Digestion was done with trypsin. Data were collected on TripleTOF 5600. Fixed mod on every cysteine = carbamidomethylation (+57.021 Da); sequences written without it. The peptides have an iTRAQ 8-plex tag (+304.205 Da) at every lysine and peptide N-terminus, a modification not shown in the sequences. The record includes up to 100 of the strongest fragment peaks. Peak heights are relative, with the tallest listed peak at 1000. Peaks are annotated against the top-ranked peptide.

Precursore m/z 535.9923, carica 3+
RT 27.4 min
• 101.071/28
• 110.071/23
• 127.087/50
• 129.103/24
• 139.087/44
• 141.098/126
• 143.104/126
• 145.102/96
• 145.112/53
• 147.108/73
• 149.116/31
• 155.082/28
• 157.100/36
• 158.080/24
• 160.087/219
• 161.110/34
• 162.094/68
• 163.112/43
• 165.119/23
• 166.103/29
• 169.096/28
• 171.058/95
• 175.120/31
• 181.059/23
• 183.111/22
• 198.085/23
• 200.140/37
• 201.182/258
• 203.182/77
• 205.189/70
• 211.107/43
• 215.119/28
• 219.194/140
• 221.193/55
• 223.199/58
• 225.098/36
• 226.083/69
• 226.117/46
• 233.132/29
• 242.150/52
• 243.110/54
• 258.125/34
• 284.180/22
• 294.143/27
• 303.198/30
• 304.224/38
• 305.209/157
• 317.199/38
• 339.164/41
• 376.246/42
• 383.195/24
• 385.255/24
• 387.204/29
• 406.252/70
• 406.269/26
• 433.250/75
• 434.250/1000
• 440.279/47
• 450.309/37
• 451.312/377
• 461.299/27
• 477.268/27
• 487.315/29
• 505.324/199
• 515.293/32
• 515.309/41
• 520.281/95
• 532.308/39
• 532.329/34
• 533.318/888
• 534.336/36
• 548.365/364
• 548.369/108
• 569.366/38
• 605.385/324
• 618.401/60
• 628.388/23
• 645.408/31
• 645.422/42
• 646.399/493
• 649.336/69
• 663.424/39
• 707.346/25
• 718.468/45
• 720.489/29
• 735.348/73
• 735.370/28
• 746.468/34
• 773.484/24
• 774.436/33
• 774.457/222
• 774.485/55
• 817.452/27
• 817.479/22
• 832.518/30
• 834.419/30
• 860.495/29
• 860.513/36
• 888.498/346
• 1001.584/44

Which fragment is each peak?
451.312: y1+, 548.369: y2+, 605.385: y3+, 303.198: y3++, 718.468: y4+, 832.518: y5+, 434.250: b1+, 533.318: b2+, 646.399: b3+, 774.457: b4+, 888.498: b5+, 1001.584: b6+, 515.309: b2-H2O+, 628.388: b3-H2O+, 406.252: a1+, 505.324: a2+, 618.401: a3+, 746.468: a4+, 242.150: internal-LQ, 101.071: immonium Q, 305.209: cleaved tag

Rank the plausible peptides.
{"EVLQNLGPK": 0.99}

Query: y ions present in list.
y1, y2, y3, y4 and y5.

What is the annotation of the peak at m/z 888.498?
At m/z 888.498 the ion is b5+, which denotes the first 5 residues (EVLQN), charge 1+.

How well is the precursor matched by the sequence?
The calculated m/z equals 535.9976; accordingly, the error equals -10.0 ppm.

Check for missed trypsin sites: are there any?
Missed cleavages: none.